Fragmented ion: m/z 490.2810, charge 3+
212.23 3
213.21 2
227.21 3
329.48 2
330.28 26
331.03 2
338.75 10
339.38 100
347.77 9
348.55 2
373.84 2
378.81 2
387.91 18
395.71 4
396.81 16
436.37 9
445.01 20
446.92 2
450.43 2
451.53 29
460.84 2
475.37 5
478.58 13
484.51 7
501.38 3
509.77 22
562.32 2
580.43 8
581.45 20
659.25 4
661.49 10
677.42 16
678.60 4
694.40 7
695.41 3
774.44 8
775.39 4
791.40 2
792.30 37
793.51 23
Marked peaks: y1 +K[+304.2071] (451.53); y2 +E (580.43); y3 +P (677.42); y3^2+ (339.38); y4 +N (791.40); y5^2+ +P (445.01); b2 +[+304.2071]-EF (581.45); b4 +PN (792.30); precursor-H2O^3+ (484.51)
Interpretation: [+304.2071]-EFPNPEK[+304.2071] (secure)
PTMs: a TMTpro tag on the N-terminus and a TMTpro tag on K7
Chemical formula: C55[13C]14H107N11[15N]4O19
Calculated mass: 1467.8219 Da
Error: -0.5 ppm
Matched intensity: 52%
Backbone bonds with an ion: 5 of 6
Observed mass: 1467.821 Da

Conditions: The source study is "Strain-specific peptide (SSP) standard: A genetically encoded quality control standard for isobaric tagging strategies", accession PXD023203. Sample from Mus musculus. Recorded for this sample: material: liver; mixed channels: liver from 8 mouse strains (129S1/SvImJ, A/J, C57BL/6J, CAST/EiJ, NOD/ShiLtJ, NZO/HlLtJ, PWK/PhJ, WSB/EiJ). Digest: trypsin. Instrument = Orbitrap Eclipse; fragmentation = CID. The fragment scans are low resolution (about ±0.5 m/z).